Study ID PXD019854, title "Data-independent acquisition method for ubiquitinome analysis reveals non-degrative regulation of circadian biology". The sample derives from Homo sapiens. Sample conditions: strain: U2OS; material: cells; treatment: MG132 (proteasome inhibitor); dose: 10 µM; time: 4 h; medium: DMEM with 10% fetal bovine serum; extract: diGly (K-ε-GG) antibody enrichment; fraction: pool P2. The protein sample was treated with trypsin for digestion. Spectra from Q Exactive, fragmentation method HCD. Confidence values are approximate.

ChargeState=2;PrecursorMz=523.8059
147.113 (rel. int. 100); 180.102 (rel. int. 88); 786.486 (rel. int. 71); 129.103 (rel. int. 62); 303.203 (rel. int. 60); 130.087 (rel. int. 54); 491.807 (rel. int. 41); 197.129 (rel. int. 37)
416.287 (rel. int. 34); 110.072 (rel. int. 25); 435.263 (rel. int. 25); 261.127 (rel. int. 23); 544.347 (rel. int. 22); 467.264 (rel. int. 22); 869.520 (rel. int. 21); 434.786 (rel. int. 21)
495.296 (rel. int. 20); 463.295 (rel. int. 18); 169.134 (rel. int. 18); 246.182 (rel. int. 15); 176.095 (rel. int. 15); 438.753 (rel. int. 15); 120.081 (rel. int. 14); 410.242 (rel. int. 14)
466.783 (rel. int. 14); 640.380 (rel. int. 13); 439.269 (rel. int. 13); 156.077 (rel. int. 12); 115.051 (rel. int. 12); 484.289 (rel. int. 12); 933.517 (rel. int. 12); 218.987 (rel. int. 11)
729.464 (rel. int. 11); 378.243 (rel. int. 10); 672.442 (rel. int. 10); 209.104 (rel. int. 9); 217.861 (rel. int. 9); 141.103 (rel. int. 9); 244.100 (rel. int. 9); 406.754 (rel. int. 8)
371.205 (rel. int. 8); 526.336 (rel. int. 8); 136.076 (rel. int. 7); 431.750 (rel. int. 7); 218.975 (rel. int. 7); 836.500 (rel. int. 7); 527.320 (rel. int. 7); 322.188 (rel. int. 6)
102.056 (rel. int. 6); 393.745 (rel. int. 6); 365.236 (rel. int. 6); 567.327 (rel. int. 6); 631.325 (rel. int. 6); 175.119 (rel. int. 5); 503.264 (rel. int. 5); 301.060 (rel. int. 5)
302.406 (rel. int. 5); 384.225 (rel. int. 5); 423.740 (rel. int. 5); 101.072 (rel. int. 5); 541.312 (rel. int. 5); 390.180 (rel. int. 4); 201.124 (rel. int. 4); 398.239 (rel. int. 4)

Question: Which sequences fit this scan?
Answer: LM[Oxidation]K[GG]QIGVK
Probability correct: 0.99

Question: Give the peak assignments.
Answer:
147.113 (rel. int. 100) y1; 180.102 (rel. int. 88) unknown; 786.486 (rel. int. 71) y6; 129.103 (rel. int. 62) y1-H2O; 303.203 (rel. int. 60) y3; 130.087 (rel. int. 54) y1-NH3; 491.807 (rel. int. 41) prec-CH4SO²⁺; 197.129 (rel. int. 37) b2-CH4SO
416.287 (rel. int. 34) y4; 110.072 (rel. int. 25) unknown; 435.263 (rel. int. 25) y7-CH4SO²⁺; 261.127 (rel. int. 23) b2; 544.347 (rel. int. 22) y5; 467.264 (rel. int. 22) y7²⁺; 869.520 (rel. int. 21) y7-CH4SO; 434.786 (rel. int. 21) unknown
495.296 (rel. int. 20) unknown; 463.295 (rel. int. 18) unknown; 169.134 (rel. int. 18) unknown; 246.182 (rel. int. 15) y2; 176.095 (rel. int. 15) unknown; 438.753 (rel. int. 15) unknown; 120.081 (rel. int. 14) unknown; 410.242 (rel. int. 14) unknown
466.783 (rel. int. 14) unknown; 640.380 (rel. int. 13) unknown; 439.269 (rel. int. 13) b3-CH4SO; 156.077 (rel. int. 12) unknown; 115.051 (rel. int. 12) unknown; 484.289 (rel. int. 12) internal-K[GG]QI; 933.517 (rel. int. 12) y7; 218.987 (rel. int. 11) unknown
729.464 (rel. int. 11) unknown; 378.243 (rel. int. 10) unknown; 672.442 (rel. int. 10) unknown; 209.104 (rel. int. 9) unknown; 217.861 (rel. int. 9) unknown; 141.103 (rel. int. 9) unknown; 244.100 (rel. int. 9) unknown; 406.754 (rel. int. 8) unknown
371.205 (rel. int. 8) unknown; 526.336 (rel. int. 8) unknown; 136.076 (rel. int. 7) unknown; 431.750 (rel. int. 7) unknown; 218.975 (rel. int. 7) unknown; 836.500 (rel. int. 7) b7-CH4SO; 527.320 (rel. int. 7) y5-NH3; 322.188 (rel. int. 6) unknown
102.056 (rel. int. 6) unknown; 393.745 (rel. int. 6) y6²⁺; 365.236 (rel. int. 6) unknown; 567.327 (rel. int. 6) b4-CH4SO; 631.325 (rel. int. 6) b4; 175.119 (rel. int. 5) unknown; 503.264 (rel. int. 5) b3; 301.060 (rel. int. 5) unknown
302.406 (rel. int. 5) unknown; 384.225 (rel. int. 5) unknown; 423.740 (rel. int. 5) unknown; 101.072 (rel. int. 5) imm(Q); 541.312 (rel. int. 5) internal-K[GG]QIG; 390.180 (rel. int. 4) unknown; 201.124 (rel. int. 4) unknown; 398.239 (rel. int. 4) internal-QIGV

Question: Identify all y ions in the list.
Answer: y1, y2, y3, y4, y5, y6 and y7.

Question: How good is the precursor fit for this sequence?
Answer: The deviation from the calculated m/z of 523.8050 is +1.8 ppm.

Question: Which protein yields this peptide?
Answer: Outer mitochondrial transmembrane helix translocase (ATAD1, Q8NBU5), residues 58 to 65.

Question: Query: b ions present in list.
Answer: b2, b3 and b4.